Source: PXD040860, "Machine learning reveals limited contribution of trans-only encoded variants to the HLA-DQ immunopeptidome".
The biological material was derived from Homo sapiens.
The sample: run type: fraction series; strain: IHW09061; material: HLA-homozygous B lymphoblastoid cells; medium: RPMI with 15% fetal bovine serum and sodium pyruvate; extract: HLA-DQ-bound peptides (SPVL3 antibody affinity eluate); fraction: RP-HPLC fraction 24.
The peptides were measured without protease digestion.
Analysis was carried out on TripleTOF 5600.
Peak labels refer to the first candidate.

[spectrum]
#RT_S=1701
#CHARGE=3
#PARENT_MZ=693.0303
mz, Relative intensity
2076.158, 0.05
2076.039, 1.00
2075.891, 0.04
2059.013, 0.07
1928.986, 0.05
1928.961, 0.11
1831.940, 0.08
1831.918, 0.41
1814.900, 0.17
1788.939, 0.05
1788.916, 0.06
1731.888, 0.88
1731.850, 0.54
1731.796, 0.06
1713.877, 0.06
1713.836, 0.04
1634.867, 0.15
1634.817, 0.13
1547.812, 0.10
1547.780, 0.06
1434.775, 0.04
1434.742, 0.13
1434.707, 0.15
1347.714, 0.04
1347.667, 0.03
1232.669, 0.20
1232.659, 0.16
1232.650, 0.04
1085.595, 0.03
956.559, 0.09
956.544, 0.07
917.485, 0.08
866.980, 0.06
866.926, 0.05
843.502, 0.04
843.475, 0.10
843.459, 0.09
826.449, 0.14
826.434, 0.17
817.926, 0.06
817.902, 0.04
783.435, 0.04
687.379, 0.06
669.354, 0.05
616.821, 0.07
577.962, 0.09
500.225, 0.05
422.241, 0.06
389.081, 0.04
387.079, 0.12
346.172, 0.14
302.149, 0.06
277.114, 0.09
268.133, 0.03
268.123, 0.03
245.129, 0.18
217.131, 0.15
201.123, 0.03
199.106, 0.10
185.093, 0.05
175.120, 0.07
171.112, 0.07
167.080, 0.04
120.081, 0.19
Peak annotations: 120.081 immonium F, 175.120 y1, 217.131 a2, 245.129 b2, 346.172 b3, 422.241 y7(2+), 817.926 y14(2+), 826.449 y7-NH3, 843.475 y7, 956.559 y8, 1085.595 y9, 1232.669 y10, 1347.714 y11, 1434.742 y12, 1547.812 y13, 1634.867 y14, 1713.877 y15-H2O, 1731.888 y15
Peptide: FPTPSISDFEIPTSNIRR [almost certain]
Mods: none
Monoisotopic mass: 2076.0640 Da
Precursor mass error: +2.4 ppm
Matched intensity: 36%
Backbone bonds with an ion: 11 of 17
Protein's organism: Homo sapiens
Observed mass: 2076.069 Da
Stretches of unproven order: F1-P2, P12-R17